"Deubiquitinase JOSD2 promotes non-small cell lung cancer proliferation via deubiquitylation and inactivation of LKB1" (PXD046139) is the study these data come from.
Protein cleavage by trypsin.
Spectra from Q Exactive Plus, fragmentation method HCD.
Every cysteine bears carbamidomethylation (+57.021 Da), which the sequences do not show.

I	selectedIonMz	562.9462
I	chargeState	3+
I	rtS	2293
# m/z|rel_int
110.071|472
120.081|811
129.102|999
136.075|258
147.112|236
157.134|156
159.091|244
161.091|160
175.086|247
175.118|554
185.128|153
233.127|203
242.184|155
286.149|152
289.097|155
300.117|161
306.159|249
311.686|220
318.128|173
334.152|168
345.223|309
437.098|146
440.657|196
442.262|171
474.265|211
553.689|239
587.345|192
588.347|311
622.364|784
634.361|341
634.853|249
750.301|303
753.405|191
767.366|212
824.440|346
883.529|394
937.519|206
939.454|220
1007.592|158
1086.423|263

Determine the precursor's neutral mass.
1685.817 Da, which is the difference m/z − 1.00728 multiplied by 3.

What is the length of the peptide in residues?
13 residues long.

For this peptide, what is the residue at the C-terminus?
The residue is lysine (K).

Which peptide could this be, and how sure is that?
FWCQQLAMPQHIK (very strong, 99%)

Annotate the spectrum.
  110.071 H immonium
  120.081 F immonium
  129.102 y(1)-H2O
  147.112 y(1)
  159.091 W immonium
  242.184 y(2)-H2O
  306.159 a(2)
  311.686 y(5)++
  334.152 b(2)
  622.364 y(5)
  750.301 b(5)
  753.405 y(6)
  824.440 y(7)
  937.519 y(8)

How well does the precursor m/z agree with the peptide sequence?
The calculated m/z is 562.9463, so the error is -0.2 ppm.